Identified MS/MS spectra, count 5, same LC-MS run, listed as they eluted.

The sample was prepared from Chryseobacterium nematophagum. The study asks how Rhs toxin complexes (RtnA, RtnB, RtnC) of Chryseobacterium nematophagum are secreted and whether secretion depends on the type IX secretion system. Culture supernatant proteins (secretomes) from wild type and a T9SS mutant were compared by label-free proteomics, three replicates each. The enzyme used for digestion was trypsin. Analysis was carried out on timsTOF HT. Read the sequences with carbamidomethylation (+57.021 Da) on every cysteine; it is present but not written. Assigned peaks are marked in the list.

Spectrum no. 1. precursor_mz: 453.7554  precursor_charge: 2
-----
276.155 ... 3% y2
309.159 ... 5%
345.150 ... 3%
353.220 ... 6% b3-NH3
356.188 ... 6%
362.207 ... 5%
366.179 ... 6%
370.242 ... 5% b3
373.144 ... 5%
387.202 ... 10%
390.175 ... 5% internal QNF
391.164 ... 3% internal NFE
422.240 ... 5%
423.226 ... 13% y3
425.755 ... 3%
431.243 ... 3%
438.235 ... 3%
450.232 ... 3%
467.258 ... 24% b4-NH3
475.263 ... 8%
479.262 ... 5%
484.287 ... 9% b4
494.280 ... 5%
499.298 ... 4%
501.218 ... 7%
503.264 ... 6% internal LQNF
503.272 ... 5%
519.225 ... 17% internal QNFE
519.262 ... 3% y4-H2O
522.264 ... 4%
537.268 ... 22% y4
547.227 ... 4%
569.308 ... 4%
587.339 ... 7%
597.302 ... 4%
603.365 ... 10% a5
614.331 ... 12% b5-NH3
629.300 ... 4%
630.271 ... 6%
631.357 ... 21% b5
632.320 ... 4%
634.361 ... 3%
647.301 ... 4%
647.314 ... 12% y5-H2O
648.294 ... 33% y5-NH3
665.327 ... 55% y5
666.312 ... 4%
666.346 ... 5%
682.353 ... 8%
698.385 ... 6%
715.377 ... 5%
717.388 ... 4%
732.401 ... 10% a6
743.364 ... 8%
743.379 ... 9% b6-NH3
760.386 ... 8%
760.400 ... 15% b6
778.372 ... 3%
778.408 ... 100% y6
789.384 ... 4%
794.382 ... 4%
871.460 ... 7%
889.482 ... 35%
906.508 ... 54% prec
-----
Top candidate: KLQNFEK
ID confidence: fairly confident
Also possible: none
Mods: none | Formula: C41H67N11O12 | Theoretical neutral mass: 905.4971 Da | Explained intensity: 65% | Precursor neutral mass: 905.496 Da

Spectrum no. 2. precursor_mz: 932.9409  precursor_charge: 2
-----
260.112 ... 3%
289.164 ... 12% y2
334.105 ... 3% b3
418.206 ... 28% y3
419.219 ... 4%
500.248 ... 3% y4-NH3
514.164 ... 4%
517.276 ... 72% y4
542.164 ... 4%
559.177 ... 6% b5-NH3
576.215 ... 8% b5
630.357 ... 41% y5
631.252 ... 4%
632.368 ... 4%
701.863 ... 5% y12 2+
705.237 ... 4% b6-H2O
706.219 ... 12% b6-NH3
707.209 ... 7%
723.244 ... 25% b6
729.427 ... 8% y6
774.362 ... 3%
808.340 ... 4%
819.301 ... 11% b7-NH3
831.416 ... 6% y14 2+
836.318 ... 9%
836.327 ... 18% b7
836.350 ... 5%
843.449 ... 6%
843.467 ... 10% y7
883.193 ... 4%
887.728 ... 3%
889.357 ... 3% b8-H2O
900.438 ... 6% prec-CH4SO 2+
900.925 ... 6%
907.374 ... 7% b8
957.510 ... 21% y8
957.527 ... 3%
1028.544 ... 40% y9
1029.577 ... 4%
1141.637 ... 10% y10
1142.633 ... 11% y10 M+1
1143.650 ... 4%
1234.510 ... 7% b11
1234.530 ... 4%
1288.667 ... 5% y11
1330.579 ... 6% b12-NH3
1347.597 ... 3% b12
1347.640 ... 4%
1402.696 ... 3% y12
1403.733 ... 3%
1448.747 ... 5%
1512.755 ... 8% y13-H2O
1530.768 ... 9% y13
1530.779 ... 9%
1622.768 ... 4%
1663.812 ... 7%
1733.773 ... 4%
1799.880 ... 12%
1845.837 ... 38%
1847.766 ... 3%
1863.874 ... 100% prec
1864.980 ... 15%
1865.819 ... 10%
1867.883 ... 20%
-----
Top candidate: SDMQNM[+15.9949]IANNVIVENR at M+1
ID confidence: fairly confident
Also possible: none
Mods: oxidation on M6 | Formula: C74H126N24O28S2 | Theoretical neutral mass: 1862.8615 Da | Explained intensity: 70% | Precursor neutral mass: 1863.867 Da (M+1 peak)

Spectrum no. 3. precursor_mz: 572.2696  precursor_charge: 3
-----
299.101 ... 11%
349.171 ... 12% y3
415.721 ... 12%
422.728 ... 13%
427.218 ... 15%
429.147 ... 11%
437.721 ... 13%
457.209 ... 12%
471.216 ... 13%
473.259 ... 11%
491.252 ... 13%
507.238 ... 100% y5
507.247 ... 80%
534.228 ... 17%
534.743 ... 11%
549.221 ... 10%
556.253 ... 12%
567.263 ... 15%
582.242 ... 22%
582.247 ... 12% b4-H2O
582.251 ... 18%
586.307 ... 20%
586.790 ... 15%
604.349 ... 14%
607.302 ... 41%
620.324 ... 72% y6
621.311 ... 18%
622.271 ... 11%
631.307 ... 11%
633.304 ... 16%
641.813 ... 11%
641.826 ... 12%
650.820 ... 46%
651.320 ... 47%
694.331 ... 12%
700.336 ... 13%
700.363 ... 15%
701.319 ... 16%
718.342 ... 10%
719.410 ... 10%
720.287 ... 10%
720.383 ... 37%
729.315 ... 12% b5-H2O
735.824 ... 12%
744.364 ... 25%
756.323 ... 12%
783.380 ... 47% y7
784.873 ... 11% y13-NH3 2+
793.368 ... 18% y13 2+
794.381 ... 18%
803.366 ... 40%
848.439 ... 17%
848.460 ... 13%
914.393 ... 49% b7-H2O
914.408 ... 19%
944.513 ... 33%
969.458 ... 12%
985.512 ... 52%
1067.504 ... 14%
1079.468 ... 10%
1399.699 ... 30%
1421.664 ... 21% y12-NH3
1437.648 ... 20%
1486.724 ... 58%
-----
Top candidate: EFWHFGQYLSADSK
ID confidence: fairly confident
Also possible: none
Mods: none | Formula: C81H107N19O23 | Theoretical neutral mass: 1713.7787 Da | Explained intensity: 25% | Precursor neutral mass: 1713.787 Da
Another precursor seems to contribute: DNSVEWHQIMMAVR, charge 3, m/z 572.61; its peaks: y5 = 607.302, y6 = 720.383, y7 = 848.439, y11 = 1399.699, y12 = 1486.724

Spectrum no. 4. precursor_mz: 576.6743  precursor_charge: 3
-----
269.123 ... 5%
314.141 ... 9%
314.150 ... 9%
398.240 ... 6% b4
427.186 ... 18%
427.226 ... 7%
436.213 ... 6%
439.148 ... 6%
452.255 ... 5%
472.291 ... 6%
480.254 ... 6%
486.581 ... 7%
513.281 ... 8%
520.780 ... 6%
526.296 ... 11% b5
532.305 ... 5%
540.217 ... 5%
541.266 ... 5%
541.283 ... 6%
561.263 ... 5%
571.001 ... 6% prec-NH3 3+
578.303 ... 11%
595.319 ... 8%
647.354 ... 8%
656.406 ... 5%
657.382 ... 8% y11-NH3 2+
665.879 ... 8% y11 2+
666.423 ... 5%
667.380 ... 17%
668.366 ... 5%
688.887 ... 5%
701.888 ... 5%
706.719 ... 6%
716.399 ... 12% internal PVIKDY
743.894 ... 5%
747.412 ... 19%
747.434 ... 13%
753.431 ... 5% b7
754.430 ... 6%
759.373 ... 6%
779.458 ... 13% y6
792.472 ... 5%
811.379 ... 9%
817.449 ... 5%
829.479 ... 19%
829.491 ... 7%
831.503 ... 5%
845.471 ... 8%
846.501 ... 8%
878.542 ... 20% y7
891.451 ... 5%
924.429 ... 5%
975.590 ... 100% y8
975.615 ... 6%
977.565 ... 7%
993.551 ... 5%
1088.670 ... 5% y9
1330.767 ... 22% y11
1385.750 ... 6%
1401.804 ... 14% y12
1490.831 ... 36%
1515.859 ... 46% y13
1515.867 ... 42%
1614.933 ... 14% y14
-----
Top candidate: LVNAQNLPVIKDYLK
ID confidence: confident
Also possible: none
Mods: none | Formula: C80H134N20O22 | Theoretical neutral mass: 1726.9982 Da | Explained intensity: 40% | Precursor neutral mass: 1727.001 Da

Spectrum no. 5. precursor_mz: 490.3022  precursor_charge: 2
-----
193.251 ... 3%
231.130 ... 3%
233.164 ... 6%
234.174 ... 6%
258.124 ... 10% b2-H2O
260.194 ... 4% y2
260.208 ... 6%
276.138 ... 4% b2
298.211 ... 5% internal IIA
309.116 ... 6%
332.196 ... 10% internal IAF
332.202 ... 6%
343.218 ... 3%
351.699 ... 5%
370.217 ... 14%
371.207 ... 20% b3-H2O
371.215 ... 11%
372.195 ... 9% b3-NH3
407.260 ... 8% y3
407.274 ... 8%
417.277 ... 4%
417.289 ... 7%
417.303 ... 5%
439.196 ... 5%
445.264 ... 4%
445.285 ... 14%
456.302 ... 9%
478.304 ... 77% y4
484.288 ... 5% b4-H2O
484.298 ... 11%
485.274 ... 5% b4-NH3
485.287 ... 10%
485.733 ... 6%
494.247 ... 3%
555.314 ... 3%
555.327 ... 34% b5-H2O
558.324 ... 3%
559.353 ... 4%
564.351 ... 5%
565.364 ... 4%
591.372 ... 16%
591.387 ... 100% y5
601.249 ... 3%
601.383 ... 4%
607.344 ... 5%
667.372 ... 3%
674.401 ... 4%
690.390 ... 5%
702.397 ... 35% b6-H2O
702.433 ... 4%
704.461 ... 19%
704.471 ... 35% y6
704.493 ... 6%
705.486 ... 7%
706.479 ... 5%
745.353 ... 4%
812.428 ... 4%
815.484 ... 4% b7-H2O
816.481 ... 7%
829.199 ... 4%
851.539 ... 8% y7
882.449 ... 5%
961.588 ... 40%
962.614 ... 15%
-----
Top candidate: QFIIAFLK
ID confidence: confident
Also possible: none
Mods: none | Formula: C50H78N10O10 | Theoretical neutral mass: 978.5902 Da | Explained intensity: 53% | Precursor neutral mass: 978.590 Da